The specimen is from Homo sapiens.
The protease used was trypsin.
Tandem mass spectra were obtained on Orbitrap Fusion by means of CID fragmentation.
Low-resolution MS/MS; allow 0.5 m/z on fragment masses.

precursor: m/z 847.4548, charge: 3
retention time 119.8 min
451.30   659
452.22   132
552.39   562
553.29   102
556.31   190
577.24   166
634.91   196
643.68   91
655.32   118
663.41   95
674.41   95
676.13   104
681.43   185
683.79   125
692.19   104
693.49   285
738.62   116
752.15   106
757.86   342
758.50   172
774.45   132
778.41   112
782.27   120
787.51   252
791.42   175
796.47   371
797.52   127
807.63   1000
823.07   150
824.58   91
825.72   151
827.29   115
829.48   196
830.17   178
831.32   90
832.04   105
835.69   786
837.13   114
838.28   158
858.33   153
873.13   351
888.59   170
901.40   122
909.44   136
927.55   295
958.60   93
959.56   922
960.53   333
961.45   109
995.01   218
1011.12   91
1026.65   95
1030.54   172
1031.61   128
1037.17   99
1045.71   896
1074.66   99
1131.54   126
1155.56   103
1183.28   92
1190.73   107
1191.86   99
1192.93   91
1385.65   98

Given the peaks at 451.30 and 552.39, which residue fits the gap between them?
The residue mass of threonine (T) is 101.05, which matches the gap of 101.09.

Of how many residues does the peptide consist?
Residue count: 18.

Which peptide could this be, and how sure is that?
[TMTpro]-SNAPITAPTEVEVMDETK[TMTpro]
Probability correct: 0.99

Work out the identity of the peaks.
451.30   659 y1
452.22   132 y1 isotope
552.39   562 y2
553.29   102 y2 isotope
556.31   190 unassigned
577.24   166 unassigned
634.91   196 b10-H2O^2
643.68   91 unassigned
655.32   118 unassigned
663.41   95 y3-H2O
674.41   95 b4
676.13   104 unassigned
681.43   185 y3
683.79   125 unassigned
692.19   104 unassigned
693.49   285 b11^2
738.62   116 unassigned
752.15   106 unassigned
757.86   342 b12^2
758.50   172 unassigned
774.45   132 unassigned
778.41   112 y4-H2O
782.27   120 unassigned
787.51   252 b5
791.42   175 y11^2
796.47   371 y4
797.52   127 y4 isotope
807.63   1000 b13^2
823.07   150 unassigned
824.58   91 unassigned
825.72   151 unassigned
827.29   115 y12^2
829.48   196 unassigned
830.17   178 unassigned
831.32   90 unassigned
832.04   105 unassigned
835.69   786 unassigned
837.13   114 unassigned
838.28   158 unassigned
858.33   153 unassigned
873.13   351 b14^2
888.59   170 b6
901.40   122 unassigned
909.44   136 y5-H2O
927.55   295 y5
958.60   93 unassigned
959.56   922 b7
960.53   333 b7 isotope
961.45   109 unassigned
995.01   218 b16^2
1011.12   91 unassigned
1026.65   95 y6
1030.54   172 unassigned
1031.61   128 unassigned
1037.17   99 unassigned
1045.71   896 b17^2
1074.66   99 unassigned
1131.54   126 unassigned
1155.56   103 y7
1183.28   92 unassigned
1190.73   107 unassigned
1191.86   99 unassigned
1192.93   91 unassigned
1385.65   98 unassigned

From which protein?
Casein kinase I isoform gamma-3 (CSNK1G3, Q9Y6M4), residues 413 to 430.

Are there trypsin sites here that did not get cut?
No.

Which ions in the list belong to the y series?
y1, y2, y3, y4, y5, y6, y7, y11 and y12.

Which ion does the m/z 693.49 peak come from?
m/z 693.49: b11^2, the first 11 residues (SNAPITAPTEV), charge 2+.